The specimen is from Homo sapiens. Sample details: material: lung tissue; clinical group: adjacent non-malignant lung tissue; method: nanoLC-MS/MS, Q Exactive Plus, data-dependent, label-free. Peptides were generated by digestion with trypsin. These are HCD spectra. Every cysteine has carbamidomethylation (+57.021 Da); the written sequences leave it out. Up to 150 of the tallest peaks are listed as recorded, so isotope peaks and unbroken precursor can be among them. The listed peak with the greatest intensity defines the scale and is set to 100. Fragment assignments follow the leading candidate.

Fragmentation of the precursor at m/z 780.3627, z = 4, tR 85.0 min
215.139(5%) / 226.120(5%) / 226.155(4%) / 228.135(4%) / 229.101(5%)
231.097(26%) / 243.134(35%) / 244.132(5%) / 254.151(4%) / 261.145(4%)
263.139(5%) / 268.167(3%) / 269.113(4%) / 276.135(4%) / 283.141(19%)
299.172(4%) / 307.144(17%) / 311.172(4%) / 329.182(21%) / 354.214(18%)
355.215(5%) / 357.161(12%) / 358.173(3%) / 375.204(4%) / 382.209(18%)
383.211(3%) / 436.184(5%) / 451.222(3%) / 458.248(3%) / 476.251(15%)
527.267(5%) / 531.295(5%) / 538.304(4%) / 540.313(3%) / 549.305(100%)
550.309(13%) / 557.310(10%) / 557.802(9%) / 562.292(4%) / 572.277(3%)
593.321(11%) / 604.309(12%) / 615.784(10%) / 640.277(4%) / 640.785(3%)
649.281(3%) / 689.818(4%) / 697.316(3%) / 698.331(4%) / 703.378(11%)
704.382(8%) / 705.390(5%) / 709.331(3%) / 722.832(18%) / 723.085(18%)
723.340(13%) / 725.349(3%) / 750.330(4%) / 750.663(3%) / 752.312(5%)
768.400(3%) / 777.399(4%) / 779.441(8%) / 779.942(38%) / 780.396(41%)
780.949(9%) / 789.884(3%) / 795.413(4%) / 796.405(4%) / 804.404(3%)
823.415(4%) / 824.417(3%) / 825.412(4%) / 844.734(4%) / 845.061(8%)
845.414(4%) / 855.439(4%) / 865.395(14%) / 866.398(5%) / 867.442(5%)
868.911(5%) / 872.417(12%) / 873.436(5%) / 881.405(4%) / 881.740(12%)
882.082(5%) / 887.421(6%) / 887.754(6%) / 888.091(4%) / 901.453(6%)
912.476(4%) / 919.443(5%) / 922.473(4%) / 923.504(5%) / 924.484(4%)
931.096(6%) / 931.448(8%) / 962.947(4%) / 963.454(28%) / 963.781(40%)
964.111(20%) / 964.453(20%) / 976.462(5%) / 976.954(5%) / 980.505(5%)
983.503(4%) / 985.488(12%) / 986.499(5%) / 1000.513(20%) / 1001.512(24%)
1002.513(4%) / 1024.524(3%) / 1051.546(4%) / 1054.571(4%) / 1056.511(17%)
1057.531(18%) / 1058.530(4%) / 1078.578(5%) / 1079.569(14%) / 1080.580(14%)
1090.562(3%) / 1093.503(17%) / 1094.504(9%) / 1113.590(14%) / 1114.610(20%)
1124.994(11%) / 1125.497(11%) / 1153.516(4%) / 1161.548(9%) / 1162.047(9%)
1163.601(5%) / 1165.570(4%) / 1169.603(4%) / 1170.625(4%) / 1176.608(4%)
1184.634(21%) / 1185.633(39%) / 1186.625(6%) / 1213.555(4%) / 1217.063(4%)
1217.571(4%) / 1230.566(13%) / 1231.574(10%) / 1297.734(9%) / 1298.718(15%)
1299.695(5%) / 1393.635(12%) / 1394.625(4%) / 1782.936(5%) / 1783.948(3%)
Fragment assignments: 307.14 = y2 +CK, 436.18 = y3 +E, 752.31 = y6 +NAM, 865.40 = y7 +L, 1093.50 = y9 +EV, 1230.57 = y10 +H, 615.78 = y10^2+, 1393.64 = y11 +Y, 697.32 = y11^2+, 976.46 = y17^2+, 1124.99 = y19^2+ +HC, 750.33 = y19^3+, 1217.06 = y21^2+ +AL, 844.73 = y22^3+ +V, 887.42 = y23^3+ +Q, 931.10 = y24^3+ +M, 963.45 = y25^3+ +P, 231.10 = b2 +TE, 1213.56 = y10-NH3, 750.66 = y19^3+ isotope, 866.40 = y7 isotope, 887.75 = y23^3+ isotope, 888.09 = y23^3+ 2nd isotope, 963.78 = y25^3+ isotope, 964.11 = y25^3+ 2nd isotope, 964.45 = y25^3+ 3rd isotope, 1094.50 = y9 isotope, 1125.50 = y19^2+ isotope, 1217.57 = y21^2+ isotope, 1231.57 = y10 isotope
Peptide call: TEPMQVALHCTN[+0.9840]GSVVYHEVLNAMECK (prob. 80%); alternatively TEPMQVALHCTNGSVVYHEVLNAMECK as its M+1 isotope (prob. 10%)
Deamidation and a 13C precursor both add about 1 Da.
Protein's organism: Homo sapiens